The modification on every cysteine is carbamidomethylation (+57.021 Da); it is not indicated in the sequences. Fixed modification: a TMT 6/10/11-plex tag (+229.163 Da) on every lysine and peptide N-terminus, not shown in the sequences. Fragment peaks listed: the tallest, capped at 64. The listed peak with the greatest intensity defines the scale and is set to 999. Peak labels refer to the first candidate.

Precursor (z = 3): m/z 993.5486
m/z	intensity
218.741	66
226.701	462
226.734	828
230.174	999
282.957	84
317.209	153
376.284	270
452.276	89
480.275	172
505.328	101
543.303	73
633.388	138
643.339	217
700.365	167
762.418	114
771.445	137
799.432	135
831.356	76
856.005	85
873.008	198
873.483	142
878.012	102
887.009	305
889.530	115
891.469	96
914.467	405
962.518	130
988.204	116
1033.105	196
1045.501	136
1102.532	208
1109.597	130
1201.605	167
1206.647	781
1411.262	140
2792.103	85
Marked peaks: y1 +K = 376.284, y2 +E = 505.328, y3 +Q = 633.388, y5 +EE = 891.469, y6 +A = 962.518, y7 +F = 1109.597, y8 +P = 1206.647, y11²⁺ +LTK = 889.530, y14²⁺ +MGV = 1033.105, b1 +S = 317.209, b2 +Y = 480.275, b3 +Y = 643.339, b4 +G = 700.365, b5 +V = 799.432, b6 +D = 914.467, b7 +M = 1045.501, b8 +G = 1102.532, b9 +V = 1201.605, b12²⁺ +LTK = 887.009, y5-H2O = 873.483, b12-H2O²⁺ = 878.012, a2 = 452.276, a5 = 771.445, whole tag = 230.174
Candidates, best first:
#1 SYYGVDMGVLTKPFAEEQEK - very high, 99%
Modifications: only the fixed ones
Chemical formula: C127[13C]12H215N26[15N]3O40S
Error: +17.6 ppm
Matched intensity: 70%
Cleavages seen: 16 of 19
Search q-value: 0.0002
Precursor neutral mass: 2977.624 Da

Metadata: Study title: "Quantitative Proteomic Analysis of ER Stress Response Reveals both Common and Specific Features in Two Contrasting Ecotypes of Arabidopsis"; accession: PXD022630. The specimen is from Arabidopsis thaliana. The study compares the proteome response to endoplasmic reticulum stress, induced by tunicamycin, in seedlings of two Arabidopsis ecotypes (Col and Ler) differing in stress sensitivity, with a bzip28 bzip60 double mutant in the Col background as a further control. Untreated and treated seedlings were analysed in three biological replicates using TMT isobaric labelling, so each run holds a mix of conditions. Sample conditions: material: whole seedlings. Proteins were subjected to digestion with trypsin. Peptides were fragmented with HCD and the spectra were recorded on Q Exactive.